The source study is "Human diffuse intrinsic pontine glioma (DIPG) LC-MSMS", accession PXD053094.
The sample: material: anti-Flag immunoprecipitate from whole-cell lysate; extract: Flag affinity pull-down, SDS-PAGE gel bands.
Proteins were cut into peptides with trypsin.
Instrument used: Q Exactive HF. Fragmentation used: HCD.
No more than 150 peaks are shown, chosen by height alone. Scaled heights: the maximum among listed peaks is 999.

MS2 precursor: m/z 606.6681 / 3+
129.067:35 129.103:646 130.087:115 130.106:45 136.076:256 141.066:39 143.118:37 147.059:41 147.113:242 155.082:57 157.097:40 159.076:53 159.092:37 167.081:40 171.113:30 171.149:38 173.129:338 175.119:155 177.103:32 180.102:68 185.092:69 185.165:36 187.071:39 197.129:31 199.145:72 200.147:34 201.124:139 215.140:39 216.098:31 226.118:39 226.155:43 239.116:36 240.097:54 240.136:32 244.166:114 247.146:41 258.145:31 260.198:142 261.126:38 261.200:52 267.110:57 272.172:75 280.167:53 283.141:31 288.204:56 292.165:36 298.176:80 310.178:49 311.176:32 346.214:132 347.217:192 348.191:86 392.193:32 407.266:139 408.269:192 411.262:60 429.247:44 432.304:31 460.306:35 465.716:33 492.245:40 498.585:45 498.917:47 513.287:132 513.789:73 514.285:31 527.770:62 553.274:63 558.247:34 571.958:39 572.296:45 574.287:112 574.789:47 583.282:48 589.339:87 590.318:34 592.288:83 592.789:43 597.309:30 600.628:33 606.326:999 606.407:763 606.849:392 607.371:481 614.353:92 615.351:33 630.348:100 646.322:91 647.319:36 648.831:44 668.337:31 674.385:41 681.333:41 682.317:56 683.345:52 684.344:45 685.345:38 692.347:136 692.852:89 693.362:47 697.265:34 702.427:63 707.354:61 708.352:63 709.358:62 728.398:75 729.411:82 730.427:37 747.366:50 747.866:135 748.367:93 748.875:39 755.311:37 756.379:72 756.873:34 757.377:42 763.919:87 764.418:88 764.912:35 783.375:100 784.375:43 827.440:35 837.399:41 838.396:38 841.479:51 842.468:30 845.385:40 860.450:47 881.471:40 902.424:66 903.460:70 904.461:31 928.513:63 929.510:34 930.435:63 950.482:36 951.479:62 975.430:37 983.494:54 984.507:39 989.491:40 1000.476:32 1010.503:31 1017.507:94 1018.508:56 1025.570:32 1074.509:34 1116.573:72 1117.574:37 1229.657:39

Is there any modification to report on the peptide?
Yes. Modification entry: propionamide on C9.

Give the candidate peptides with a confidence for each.
KYPSIIVNC[Propionamide]VEEKPK, probability 90%

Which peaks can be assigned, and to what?
- y1-H2O+, 129.103
- y1-NH3+, 130.087
- y1-H2O+ isotope, 130.106
- imm Y, 136.076
- y1+, 147.113
- y2-H2O+, 226.155
- y2+, 244.166
- b2+, 292.165
- b5+, 589.339
- y5+, 630.348
- b6+, 702.427
- y6+, 729.411
- y13++, 763.919
- y13++ isotope, 764.418
- b14-H2O++, 827.440
- y7+, 903.460
- y7+ isotope, 904.461
- y8-NH3+, 1000.476
- y8+, 1017.507
- y8+ isotope, 1018.508
- y9+, 1116.573
- y9+ isotope, 1117.574
- y10+, 1229.657

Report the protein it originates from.
5'-3' exoribonuclease 2 (XRN2, Q9H0D6), residues 13 to 27.

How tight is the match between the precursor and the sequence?
The calculated m/z is 606.6658, so the error is +3.7 ppm.